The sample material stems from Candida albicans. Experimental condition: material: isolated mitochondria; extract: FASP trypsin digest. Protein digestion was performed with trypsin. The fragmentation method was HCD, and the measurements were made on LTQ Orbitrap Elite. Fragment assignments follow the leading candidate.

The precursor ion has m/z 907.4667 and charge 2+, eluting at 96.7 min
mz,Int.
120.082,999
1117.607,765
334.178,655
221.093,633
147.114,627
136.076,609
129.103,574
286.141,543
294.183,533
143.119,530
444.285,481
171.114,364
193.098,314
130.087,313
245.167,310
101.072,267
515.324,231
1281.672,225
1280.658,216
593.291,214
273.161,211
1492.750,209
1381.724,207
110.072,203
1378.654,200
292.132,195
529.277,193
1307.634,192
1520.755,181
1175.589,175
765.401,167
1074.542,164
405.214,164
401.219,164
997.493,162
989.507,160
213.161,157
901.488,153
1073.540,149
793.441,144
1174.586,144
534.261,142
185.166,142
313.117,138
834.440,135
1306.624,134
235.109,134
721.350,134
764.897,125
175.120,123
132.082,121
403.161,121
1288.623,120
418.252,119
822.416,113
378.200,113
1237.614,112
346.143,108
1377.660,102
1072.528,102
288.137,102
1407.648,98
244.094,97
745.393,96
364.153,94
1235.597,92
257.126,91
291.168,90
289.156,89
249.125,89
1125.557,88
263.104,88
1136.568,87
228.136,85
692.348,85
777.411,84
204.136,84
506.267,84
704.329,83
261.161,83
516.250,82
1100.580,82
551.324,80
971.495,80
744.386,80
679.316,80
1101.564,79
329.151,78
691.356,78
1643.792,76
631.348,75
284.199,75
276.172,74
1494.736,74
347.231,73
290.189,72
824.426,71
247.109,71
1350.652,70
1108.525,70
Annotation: y(1) +K 147.114, y(2) +F 294.183, y(5) +SGI 551.324, y(7) +PE 777.411, y(10) +PSR 1117.607, y(11) +Y 1280.658, y(12) +T 1381.724, y(12)^2 691.356, y(13)^2 +F 764.897, y(14) +D 1643.792, y(14)^2 822.416, b(2) +GI 171.114, b(3) +D 286.141, b(5) +FT 534.261, b(12) 1350.652, b(13) +G 1407.648, b(13)^2 704.329, b(14) +I 1520.755, y(1)-18 129.103, y(1)-17 130.087, y(2)-18 276.172, y(10)-17 1100.580, b(5)-18 516.250, b(6)-18 679.316, a(2) 143.119, a(5) 506.267, a(14) 1492.750, int(DFT-18) 346.143, int(DFT) 364.153, int(SGIF) 405.214, Imm-F 120.082, Imm-Y 136.076, y(13)^2 isotope 765.401, y(11) isotope 1281.672
Leading candidate: GIDFTYPSRPESGIFK
Chance of being right: 99%
Alternative assignments: nothing close
Monoisotopic mass: 1812.9046 Da
Observed mass: 1812.919 Da
Order not shown by the fragments: G1-I2, P7-R9, P10-E11